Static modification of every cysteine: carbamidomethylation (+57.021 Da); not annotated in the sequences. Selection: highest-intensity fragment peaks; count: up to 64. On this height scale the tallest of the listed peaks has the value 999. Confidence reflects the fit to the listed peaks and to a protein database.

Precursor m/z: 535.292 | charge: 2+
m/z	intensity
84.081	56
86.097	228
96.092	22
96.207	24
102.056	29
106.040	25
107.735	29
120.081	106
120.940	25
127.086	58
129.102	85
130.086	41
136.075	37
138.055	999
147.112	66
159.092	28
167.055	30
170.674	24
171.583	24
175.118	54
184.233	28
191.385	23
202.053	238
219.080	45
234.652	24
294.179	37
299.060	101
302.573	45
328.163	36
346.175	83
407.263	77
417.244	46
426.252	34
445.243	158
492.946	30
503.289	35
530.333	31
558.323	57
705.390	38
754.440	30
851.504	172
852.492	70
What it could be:
1. AM[Oxidation]PTFVLFK (firm)
Modified residues: oxidation on M2
Elemental formula: C52H80N10O12S
Calculated monoisotopic mass: 1068.5678 Da
Explained intensity: 42%
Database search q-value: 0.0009
Protein's organism: Aspergillus brasiliensis
Order not fixed by the main ion series: A1-M2, T4-V6
Annotated peaks: 84.081: imm(K-17) | 86.097: imm(L/I) | 120.081: imm(F) | 129.102: y1-18 | 130.086: y1-17 | 147.112: y1 | 219.080: b2 | 294.179: y2 | 328.163: int(PTF-18) | 346.175: int(PTF) | 407.263: y3 | 417.244: y7-18^2+ | 426.252: y7^2+ | 445.243: int(PTFV) | 503.289: prec-64^2+ | 558.323: int(PTFVL) | 705.390: int(PTFVLF) | 754.440: y6 | 851.504: y7

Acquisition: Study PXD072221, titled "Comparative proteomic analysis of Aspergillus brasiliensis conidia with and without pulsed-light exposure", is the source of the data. The sample analysed here came from Aspergillus brasiliensis CBS 101740. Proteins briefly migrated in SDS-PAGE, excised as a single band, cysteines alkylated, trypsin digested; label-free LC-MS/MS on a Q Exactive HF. Experimental condition: strain: CBS 101740; material: conidia; treatment: pulsed light; dose: 1.24 J/cm2. Protein digestion was performed with trypsin. Instrument | Q Exactive HF.